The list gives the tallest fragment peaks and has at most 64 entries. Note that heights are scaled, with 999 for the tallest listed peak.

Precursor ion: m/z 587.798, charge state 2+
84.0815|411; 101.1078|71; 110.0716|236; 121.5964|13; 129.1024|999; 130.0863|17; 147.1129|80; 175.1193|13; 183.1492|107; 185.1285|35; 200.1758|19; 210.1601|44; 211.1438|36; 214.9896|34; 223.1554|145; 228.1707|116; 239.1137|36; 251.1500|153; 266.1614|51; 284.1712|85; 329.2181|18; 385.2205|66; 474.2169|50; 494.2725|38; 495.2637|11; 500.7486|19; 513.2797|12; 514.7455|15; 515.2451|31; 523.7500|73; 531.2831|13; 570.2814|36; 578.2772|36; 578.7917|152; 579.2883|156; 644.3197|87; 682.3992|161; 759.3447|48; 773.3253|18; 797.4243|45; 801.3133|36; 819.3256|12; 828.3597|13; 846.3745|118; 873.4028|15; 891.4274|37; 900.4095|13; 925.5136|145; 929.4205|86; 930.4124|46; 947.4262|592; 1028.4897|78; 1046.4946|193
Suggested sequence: KVTSDMQTHK, probability 0.99
Explained intensity: 78%; Cleavages seen: 9 of 9; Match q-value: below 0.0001
Fragment matches:
imm K-NH3 84.0815
a1 101.1078
imm H 110.0716
y1-H2O 129.1024
y1-NH3 130.0863
y1 147.1129
a2 200.1758
b2-H2O 210.1601
b2-NH3 211.1438
b2 228.1707
TH internal 239.1137
y2-H2O 266.1614
y2 284.1712
b3 329.2181
y3 385.2205
y8^2 474.2169
y4-H2O 495.2637
y4 513.2797
b9^2 514.7455
y9^2 523.7500
b5 531.2831
p-H2O^2 578.7917
p-NH3^2 579.2883
y5 644.3197
y6 759.3447
y7-H2O 828.3597
y7 846.3745
b8 891.4274
y8-H2O 929.4205
y8 947.4262
b9 1028.4897
y9 1046.4946

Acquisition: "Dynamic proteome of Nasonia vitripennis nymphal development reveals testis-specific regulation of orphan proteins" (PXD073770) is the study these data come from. Material from Nasonia vitripennis was analysed. The protease used was trypsin. The instrument was Q Exactive HF.